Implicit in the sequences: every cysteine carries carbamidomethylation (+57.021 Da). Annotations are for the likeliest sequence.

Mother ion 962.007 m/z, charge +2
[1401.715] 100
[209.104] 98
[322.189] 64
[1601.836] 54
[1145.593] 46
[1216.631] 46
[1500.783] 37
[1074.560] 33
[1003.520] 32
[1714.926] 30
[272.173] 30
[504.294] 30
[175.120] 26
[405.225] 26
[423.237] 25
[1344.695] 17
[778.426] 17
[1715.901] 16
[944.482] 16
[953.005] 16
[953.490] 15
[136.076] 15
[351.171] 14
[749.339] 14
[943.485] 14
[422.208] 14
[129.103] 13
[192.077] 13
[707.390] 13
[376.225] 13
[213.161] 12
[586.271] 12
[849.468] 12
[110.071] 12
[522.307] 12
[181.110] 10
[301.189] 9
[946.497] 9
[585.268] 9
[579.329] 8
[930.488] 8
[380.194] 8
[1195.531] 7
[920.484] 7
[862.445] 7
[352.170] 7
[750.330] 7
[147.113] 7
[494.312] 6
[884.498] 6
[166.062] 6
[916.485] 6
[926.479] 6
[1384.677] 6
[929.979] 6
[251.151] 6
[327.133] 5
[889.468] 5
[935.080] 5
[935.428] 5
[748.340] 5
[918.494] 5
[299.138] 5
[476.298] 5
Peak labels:
- immonium H, 110.07
- y1+, 175.12
- a2+, 181.11
- b2+, 209.10
- HL internal, 251.15
- b3+, 322.19
- b4-H2O+, 405.23
- b4+, 423.24
- a5+, 494.31
- b5-H2O+, 504.29
- b5+, 522.31
- b6+, 579.33
- b7+, 707.39
- b8+, 778.43
- b9+, 849.47
- y8+, 889.47
- y19++, 926.48
- y9+, 946.50
- prec-H2O++, 953.01
- prec-NH3++, 953.49
- y10+, 1003.52
- y11+, 1074.56
- y12+, 1145.59
- y13+, 1216.63
- y14+, 1344.70
- y15-NH3+, 1384.68
- y15+, 1401.72
- y16+, 1500.78
- y17+, 1601.84
- y18+, 1714.93
ID: AHLTVGQAAAGGSGNLLTER (confidence 99%)
Chemical formula: C80H135N27O28
Explained intensity: 71%
Cleavages seen: 13 of 19
From protein: Plakophilin-2 (PKP2, Q99959)
Measured neutral mass: 1921.999 Da

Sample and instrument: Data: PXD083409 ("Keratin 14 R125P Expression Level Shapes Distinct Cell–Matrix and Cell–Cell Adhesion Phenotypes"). The material is from Homo sapiens. Cells grown 72 h, crosslinked with DTBP, lysed in RIPA, cell bodies washed off, adhesion complexes scraped, acetone-precipitated, in-gel trypsin digested; nanoLC-MS/MS (UltiMate 3000, Q Exactive HF, 60 min gradient), Mascot/Scaffold spectral counting. Conditions of this sample: material: integrin adhesion complexes from keratinocytes; time: 72 h culture; extract: DTBP-crosslinked integrin adhesion complex isolation, in-gel trypsin digestion. The protein sample was treated with trypsin for digestion. Instrument = Q Exactive HF.